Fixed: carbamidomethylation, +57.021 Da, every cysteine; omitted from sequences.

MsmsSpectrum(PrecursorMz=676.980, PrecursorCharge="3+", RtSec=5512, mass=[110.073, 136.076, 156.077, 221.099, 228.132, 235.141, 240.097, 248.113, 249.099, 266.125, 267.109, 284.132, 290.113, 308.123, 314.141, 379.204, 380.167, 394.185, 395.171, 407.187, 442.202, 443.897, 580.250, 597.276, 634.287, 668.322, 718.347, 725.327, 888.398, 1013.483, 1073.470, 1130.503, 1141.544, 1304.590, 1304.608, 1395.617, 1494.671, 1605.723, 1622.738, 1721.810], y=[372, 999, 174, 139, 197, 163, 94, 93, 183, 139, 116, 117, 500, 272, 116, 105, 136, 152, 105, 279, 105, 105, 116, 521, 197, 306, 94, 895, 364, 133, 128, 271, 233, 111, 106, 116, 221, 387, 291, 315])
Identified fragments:
mz,ion
156.08,y1 +H
284.13,y2 +Q
597.28,y5 +GQQ
668.32,y6 +A
725.33,y7 +G
888.40,y8 +Y
1073.47,y10 +GQ
1130.50,y11 +G
634.29,y12 2+ +H
1395.62,y13 +Q
1494.67,y14 +V
1622.74,y15 +Q
1721.81,y16 +V
308.12,b3 +GSY
407.19,b4 +V
1013.48,b10
1141.54,b11 +Q
1304.61,b12 +Y
266.13,y2-H2O
267.11,y2-NH3
394.19,y3-H2O
395.17,y3-NH3
580.25,y5-NH3
1605.72,y15-NH3
290.11,b3-H2O
380.17,QHGG internal
442.20,GQQQ internal
110.07,Imm-H
136.08,Imm-Y
Assignment: GSYVQVQHGGQYGAGQQQH
Match probability: 99%
Mods: none
Calculated monoisotopic mass: 2027.9198 Da
Intensity explained: 85%
Bond coverage: 14 of 18
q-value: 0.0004
Cleavage: one end was not made by the enzyme
Stretches of unproven order: G1-Y3, G15-Q17

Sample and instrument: Sample conditions: organism: Hordeum vulgare; strain: Golden Promise; material: embryo; extract: phosphopeptide enrichment (HAMMOC, titania). Enzymatic digestion was performed using trypsin. Spectra from TripleTOF 5600.